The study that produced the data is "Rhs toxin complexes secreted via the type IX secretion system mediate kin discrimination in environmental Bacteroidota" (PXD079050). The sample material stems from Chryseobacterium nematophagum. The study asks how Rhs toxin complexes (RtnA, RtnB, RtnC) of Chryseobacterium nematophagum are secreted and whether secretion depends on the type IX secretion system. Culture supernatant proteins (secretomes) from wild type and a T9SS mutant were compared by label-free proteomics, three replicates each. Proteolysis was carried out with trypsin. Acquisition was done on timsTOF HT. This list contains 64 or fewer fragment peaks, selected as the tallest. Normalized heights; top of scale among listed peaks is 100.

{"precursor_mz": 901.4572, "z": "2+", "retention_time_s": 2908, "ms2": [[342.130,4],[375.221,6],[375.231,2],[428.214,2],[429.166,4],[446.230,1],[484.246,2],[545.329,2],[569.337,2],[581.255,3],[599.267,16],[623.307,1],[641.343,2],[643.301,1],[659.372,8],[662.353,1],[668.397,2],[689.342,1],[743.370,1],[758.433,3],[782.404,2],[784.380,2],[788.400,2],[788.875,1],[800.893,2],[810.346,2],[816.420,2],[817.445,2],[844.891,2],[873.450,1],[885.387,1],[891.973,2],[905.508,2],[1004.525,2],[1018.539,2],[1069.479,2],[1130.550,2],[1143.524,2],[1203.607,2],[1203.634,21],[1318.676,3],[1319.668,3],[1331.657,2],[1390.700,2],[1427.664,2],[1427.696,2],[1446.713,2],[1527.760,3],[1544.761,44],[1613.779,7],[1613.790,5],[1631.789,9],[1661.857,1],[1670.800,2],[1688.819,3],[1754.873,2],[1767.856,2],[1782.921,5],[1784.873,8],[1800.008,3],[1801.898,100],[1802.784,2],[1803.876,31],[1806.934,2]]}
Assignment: IGSPEDPSNFVNAVIDK, 0.99
Molecular formula: C79H124N20O28 | Theoretical neutral mass: 1800.8894 Da | Mass error: +5.8 ppm | Cleavages seen: 10 of 16 | Protein match: L-glutamate gamma-semialdehyde dehydrogenase (pruA, A0A3M7TFQ5) | Location: 356-372 | Neutral mass: 1800.900 Da
Matched peaks:
  342.130 internal PED
  375.221 y3
  484.246 b5
  545.329 y5
  581.255 b6-H2O
  599.267 b6
  659.372 y6
  758.433 y7
  905.508 y8
  1143.524 b11
  1203.634 y11
  1318.676 y12
  1319.668 y12 isotope
  1427.696 b14
  1527.760 y14-NH3
  1544.761 y14
  1613.779 y15-H2O
  1631.789 y15
  1670.800 y16-H2O
  1688.819 y16
  1801.898 precursor